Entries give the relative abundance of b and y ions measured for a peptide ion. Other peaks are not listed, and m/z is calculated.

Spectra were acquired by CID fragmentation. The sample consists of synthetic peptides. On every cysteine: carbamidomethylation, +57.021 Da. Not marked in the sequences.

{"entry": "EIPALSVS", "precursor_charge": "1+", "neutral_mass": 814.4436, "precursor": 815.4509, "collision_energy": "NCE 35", "peaks": [[405.234,2,"y(4)+"],[411.224,14,"b(4)+"],[524.308,21,"b(5)+"],[573.324,100,"y(6)+"],[611.340,17,"b(6)+"],[710.408,66,"b(7)+"]]}

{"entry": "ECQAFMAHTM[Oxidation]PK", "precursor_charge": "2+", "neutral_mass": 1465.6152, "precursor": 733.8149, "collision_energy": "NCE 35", "peaks": [[244.166,13,"y(2)+"],[290.081,7,"b(2)+"],[391.201,17,"y(3)+"],[418.139,10,"b(3)+"],[488.194,3,"b(8)++"],[489.176,7,"b(4)+"],[489.730,10,"y(8)++"],[492.249,20,"y(4)+"],[589.278,17,"y(10)++"],[612.236,3,"b(10)++"],[629.308,37,"y(5)+"],[636.245,10,"b(5)+"],[669.294,100,"y(11)++"],[700.345,43,"y(6)+"],[767.285,13,"b(6)+"],[831.385,47,"y(7)+"],[838.322,20,"b(7)+"],[975.381,13,"b(8)+"],[978.454,40,"y(8)+"],[1049.491,30,"y(9)+"],[1076.429,7,"b(9)+"],[1177.549,10,"y(10)+"],[1223.464,13,"b(10)+"],[1320.517,3,"b(11)+"]]}

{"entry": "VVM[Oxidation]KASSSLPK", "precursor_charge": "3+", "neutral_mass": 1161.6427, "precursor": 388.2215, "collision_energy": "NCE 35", "peaks": [[199.144,8,"b(2)+"],[244.166,2,"y(2)+"],[346.180,1,"b(3)+"],[357.250,2,"y(3)+"],[409.243,2,"y(8)++"],[444.282,2,"y(4)+"],[474.274,6,"b(4)+"],[482.760,100,"y(9)++"],[531.314,2,"y(5)+"],[532.294,42,"y(10)++"],[545.312,4,"b(5)+"],[618.346,2,"y(6)+"],[689.383,1,"y(7)+"]]}

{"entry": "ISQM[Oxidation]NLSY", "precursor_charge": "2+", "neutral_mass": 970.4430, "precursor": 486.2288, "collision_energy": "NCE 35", "peaks": [[182.081,88,"y(1)+"],[201.123,37,"b(2)+"],[269.113,83,"y(2)+"],[329.182,5,"b(3)+"],[382.197,66,"y(3)+"],[496.240,5,"y(4)+"],[590.260,7,"b(5)+"],[703.344,51,"b(6)+"],[771.334,2,"y(6)+"],[790.376,100,"b(7)+"],[858.366,39,"y(7)+"]]}

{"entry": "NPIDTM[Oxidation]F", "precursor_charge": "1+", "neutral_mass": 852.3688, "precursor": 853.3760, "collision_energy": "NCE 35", "peaks": [[313.122,11,"y(2)+"],[325.187,35,"b(3)+"],[414.169,19,"y(3)+"],[440.214,47,"b(4)+"],[529.196,29,"y(4)+"],[541.262,57,"b(5)+"],[642.280,23,"y(5)+"],[688.297,95,"b(6)+"],[739.333,100,"y(6)+"]]}